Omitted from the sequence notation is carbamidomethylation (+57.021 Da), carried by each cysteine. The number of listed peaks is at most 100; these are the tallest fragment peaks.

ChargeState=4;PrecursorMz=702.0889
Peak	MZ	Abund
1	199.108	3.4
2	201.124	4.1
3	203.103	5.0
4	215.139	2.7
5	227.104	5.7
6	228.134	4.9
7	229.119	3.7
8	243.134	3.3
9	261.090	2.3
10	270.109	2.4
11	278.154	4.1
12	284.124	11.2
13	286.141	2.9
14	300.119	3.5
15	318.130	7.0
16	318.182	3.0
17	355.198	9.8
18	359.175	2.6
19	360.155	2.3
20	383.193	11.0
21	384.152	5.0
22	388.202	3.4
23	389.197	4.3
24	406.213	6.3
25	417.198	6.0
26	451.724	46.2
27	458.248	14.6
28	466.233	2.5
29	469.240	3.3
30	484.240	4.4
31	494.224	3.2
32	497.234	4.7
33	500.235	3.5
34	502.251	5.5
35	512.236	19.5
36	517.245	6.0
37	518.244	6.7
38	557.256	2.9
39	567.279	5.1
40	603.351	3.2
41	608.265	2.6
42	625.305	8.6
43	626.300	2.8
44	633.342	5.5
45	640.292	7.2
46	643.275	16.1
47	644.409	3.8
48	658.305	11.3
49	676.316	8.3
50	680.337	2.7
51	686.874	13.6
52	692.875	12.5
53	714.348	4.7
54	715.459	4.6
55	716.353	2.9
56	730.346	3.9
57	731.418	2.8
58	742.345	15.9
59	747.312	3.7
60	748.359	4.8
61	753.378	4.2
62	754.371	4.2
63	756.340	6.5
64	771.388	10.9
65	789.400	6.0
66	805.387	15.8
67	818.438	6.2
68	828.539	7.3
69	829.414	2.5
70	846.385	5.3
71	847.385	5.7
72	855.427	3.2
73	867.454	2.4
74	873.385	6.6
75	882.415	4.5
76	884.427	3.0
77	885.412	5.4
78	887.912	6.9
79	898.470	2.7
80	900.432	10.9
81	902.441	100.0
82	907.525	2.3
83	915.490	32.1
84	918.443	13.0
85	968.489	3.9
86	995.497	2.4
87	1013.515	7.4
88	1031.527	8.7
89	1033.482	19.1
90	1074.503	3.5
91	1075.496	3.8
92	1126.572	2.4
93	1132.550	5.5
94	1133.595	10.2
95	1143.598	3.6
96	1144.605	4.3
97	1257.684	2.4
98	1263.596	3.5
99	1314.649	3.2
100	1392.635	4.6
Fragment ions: internal-PE-28 (199.11), internal-VT (201.12), b2 (203.10), internal-TI (215.14), internal-PE (227.10), internal-VE (229.12), internal-IE (243.13), internal-EM (261.09), internal-PGD (270.11), y2 (278.15), internal-PEG (284.12), internal-EGV (286.14), b3-18 (300.12), b3 (318.13), internal-VEM (360.16), internal-PEGV (383.19), internal-PGDN (384.15), y3-18 (388.20), y3 (406.21), b4 (417.20), y8^2 (451.72), internal-PGDNI (497.23), b5-18 (500.24), internal-PEGVE (512.24), y9^2 (517.25), b5 (518.24), b6-18 (557.26), y5 (633.34), internal-PEGVEM (643.28), b7-18 (658.31), b7 (676.32), b8-18 (771.39), b8 (789.40), y7 (805.39), y8-18 (884.43), y8-17 (885.41), y16^2 (887.91), b9-18 (900.43), y8 (902.44), b9 (918.44), b10-18 (1013.52), b10 (1031.53), y9 (1033.48), y10 (1132.55), y11 (1263.60), b13 (1314.65), y12 (1392.64)
Call: TTDVTGTIELPEGVEMVMPGDNIQMK
Probability correct: 0.99
Mods: none; Molecular formula: C118H197N29O43S3; Monoisotopic mass: 2804.3282 Da; Precursor error: -0.6 ppm; Share of listed intensity explained: 60%; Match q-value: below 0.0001; Residues the ladder does not order: G6-T7, P11-G13, G20-D21, N22-I23, M25-K26
Apparently also in the isolation window: INMMEQVLDIPSQEVISR (3+), giving b2 (228.13), b3 (359.18), y5 (603.35), b6 (747.31), y7 (818.44), b7 (846.39), y8 (915.49), b9 (1074.50), y10 (1143.60)

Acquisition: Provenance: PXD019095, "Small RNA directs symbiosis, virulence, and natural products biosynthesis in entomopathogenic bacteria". This sample is of Photorhabdus laumondii origin. The proteins had been digested by trypsin. The instrument was Q Exactive.